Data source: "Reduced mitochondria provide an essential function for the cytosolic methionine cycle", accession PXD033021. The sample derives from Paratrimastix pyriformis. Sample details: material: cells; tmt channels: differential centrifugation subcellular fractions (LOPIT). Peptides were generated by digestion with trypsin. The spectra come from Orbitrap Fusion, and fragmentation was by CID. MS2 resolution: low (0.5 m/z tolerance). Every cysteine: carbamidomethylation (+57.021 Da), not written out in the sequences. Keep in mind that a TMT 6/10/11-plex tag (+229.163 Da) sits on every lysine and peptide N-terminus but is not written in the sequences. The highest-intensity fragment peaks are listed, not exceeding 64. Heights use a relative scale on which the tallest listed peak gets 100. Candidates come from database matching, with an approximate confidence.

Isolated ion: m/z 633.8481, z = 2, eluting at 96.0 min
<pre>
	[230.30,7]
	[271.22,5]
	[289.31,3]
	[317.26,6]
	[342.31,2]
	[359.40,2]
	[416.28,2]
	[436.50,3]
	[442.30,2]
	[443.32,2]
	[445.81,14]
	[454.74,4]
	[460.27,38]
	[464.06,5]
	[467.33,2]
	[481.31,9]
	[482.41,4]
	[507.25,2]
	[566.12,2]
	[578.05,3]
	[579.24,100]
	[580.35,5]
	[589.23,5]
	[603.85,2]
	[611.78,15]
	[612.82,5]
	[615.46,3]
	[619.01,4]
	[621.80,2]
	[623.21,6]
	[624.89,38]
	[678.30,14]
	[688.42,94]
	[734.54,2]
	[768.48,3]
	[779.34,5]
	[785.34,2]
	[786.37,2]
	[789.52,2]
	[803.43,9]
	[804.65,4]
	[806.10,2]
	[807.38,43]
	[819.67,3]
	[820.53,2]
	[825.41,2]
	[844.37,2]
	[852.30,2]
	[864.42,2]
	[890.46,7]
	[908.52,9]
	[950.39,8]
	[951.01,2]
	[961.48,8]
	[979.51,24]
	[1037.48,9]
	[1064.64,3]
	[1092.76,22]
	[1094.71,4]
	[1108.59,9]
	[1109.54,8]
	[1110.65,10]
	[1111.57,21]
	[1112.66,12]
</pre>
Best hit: SFDVETALR
Probability: 0.99
Formula: C53[13C]4H92N13[15N]O18 | Monoisotopic mass: 1265.6819 Da | Mass error: -0.2 ppm | Explained intensity: 69% | From protein: Vacuolar protein sorting-associated protein 11 homolog (PAPYR_4711, A0ABQ8UJK0) | Species: Paratrimastix pyriformis | Measured neutral mass: 1265.682 Da
Ions assigned:
y2-17: 271.22
a1: 289.31
b1: 317.26
y3-17: 342.31
y4-18: 442.30
y4-17: 443.32
y4: 460.27
b3: 579.24
b3+i: 580.35
y5: 589.23
precursor-18^2: 624.89
b4: 678.30
y6: 688.42
b5-18: 789.52
y7: 803.43
b5: 807.38
b6-18: 890.46
b6: 908.52
y8: 950.39
b7-18: 961.48
b7: 979.51
a8: 1064.64
b8: 1092.76